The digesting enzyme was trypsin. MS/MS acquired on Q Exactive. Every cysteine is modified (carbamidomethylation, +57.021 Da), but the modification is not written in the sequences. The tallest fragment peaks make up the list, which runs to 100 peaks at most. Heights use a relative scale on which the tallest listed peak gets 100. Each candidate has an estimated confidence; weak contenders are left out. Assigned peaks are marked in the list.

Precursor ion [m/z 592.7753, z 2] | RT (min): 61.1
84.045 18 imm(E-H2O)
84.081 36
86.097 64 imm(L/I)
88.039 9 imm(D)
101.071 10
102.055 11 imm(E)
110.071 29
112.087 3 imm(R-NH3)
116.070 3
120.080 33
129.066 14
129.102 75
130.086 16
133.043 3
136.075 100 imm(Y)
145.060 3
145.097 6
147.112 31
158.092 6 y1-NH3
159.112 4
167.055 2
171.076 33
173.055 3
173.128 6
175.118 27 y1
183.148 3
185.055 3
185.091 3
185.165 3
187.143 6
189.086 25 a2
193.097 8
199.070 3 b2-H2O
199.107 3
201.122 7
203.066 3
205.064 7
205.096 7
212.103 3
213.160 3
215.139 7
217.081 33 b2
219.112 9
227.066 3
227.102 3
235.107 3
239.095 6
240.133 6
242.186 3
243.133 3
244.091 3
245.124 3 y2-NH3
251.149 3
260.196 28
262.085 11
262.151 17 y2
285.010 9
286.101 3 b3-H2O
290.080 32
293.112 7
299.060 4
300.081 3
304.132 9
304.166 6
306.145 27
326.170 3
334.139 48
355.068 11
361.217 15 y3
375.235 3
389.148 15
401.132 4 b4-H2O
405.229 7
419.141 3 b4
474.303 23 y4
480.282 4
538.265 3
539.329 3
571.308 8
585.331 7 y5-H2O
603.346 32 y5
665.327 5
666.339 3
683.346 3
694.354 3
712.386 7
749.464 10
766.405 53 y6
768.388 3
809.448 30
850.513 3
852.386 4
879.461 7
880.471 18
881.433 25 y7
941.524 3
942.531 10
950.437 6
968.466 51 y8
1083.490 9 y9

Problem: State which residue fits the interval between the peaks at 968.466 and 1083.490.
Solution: The interval measures 115.024 and matches asparagine (N) with deamidation, residue mass 115.027.

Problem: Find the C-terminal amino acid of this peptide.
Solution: R = arginine.

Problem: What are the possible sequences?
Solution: TN(deam)SDYELVSR (confidence 99%)

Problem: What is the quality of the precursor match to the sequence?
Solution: Using the theoretical m/z of 592.7751, one obtains an error of +0.3 ppm.

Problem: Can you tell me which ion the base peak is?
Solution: Assignment for m/z 136.075: imm(Y), i.e. the immonium ion of tyrosine.

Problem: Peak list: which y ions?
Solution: y1, y2, y3, y4, y5, y6, y7, y8 and y9.